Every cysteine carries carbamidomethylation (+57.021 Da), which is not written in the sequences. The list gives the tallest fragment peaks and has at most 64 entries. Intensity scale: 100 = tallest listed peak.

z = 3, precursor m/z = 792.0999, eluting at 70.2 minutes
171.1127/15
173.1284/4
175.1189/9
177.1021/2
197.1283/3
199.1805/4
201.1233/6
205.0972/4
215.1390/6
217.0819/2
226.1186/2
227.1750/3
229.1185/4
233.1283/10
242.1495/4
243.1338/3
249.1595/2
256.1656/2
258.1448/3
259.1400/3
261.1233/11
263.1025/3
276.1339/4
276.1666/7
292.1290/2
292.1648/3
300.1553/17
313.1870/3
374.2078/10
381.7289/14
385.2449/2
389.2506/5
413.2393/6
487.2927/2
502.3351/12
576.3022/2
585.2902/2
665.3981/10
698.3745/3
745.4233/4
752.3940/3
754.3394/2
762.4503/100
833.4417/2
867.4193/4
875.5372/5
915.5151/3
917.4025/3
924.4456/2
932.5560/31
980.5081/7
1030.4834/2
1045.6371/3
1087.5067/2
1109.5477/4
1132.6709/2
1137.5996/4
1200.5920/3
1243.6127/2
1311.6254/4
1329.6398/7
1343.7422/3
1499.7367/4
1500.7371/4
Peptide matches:
* AVEIYKEFFN[Deamidated]SLGIPYLITR	95%
Chemical formula: C114H172N24O31; Precursor error: +6.7 ppm; Matched intensity: 83%; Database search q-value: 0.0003; Protein match: Proline--tRNA ligase (proS, O26708); Position in protein: 186-205; Species: Methanothermobacter thermautotrophicus; Neutral mass: 2373.278 Da
Peak identities: 175.12: y1+ | 276.17: y2+ | 389.25: y3+ | 502.34: y4+ | 665.40: y5+ | 762.45: y6+ | 381.73: y6++ | 875.54: y7+ | 932.56: y8+ | 1045.64: y9+ | 1132.67: y10+ | 171.11: b2+ | 300.16: b3+ | 413.24: b4+ | 576.30: b5+ | 833.44: b7+ | 980.51: b8+ | 1329.64: b11+ | 1499.74: b13+ | 259.14: y2-NH3+ | 745.42: y6-NH3+ | 1311.63: b11-H2O+ | 385.24: a4+ | 173.13: SL-CO internal | 197.13: IT-H2O internal | 199.18: LI-CO internal | 201.12: SL internal | 215.14: IT internal | 227.18: LI internal | 229.12: VE internal | 233.13: PY-CO internal | 243.13: EI internal | 258.14: KE internal | 261.12: PY internal | 263.10: FN[Deamidated] internal | 292.16: YK internal | 374.21: IPY internal | 487.29: IPYL internal | 1500.74: b13+ isotope

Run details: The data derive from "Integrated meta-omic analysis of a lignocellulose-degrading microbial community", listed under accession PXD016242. Recorded for this sample: organism: SEM1b microbial consortium (Ruminiclostridium thermocellum, Coprothermobacter proteolyticus, Methanothermobacter thermautotrophicus and others); material: cells from culture; medium: spruce cellulose medium; time: 23 h. Protease for the digest: trypsin. Run on Q Exactive, fragmented with HCD.